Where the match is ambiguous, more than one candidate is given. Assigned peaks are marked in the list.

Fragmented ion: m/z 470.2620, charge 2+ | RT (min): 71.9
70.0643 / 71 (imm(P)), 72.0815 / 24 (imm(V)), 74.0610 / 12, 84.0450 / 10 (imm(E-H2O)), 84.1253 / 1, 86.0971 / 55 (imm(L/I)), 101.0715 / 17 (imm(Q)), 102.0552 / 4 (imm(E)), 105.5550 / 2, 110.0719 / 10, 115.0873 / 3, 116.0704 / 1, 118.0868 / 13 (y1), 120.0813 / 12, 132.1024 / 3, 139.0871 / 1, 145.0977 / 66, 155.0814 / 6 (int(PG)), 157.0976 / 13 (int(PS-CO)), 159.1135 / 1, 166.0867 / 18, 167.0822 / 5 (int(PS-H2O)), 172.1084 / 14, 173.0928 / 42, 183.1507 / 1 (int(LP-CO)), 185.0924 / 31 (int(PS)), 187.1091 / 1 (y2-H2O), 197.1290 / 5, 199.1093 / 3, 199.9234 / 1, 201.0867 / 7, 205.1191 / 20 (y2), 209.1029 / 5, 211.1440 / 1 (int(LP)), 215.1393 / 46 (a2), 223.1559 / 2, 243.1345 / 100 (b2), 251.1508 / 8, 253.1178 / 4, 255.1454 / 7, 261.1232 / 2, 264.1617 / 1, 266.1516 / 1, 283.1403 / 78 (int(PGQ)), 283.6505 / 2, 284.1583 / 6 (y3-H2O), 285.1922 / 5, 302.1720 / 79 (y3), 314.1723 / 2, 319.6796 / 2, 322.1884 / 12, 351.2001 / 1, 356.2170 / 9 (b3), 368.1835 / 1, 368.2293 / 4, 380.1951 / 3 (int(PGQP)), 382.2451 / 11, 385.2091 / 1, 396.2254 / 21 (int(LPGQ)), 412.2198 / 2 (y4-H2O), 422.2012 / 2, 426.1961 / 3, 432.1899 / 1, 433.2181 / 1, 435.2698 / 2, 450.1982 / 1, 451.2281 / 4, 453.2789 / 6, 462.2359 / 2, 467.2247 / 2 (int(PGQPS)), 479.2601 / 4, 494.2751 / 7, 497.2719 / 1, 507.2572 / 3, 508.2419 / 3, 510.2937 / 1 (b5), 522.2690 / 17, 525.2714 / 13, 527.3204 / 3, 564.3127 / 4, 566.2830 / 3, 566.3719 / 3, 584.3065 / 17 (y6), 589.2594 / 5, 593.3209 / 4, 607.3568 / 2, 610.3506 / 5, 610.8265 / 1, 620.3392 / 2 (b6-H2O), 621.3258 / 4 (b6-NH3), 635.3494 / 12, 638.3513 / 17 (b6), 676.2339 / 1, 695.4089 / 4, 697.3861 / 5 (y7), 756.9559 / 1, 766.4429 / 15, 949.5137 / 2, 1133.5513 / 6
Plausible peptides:
* LELPGQPSV (confidence 99%)
PTMs: none; Elemental formula: C42H70N10O14; Monoisotopic mass: 938.5073 Da; Precursor mass error: +2.3 ppm; Explained intensity: 62%; Backbone bonds with an ion: 6 of 8; Source protein: Protein SON (SON, P18583); Residues the ladder does not order: L1-E2, P4-G5

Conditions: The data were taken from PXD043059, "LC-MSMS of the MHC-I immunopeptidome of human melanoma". Sample origin: Homo sapiens. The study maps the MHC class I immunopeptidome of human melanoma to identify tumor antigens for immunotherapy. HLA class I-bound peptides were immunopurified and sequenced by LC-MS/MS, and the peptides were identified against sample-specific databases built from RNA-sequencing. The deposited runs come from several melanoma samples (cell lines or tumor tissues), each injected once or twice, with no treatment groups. Recorded for this sample: extract: MHC class I immunoprecipitated peptides. Digestion: none; peptides measured without protease treatment. Measured on orbitrap.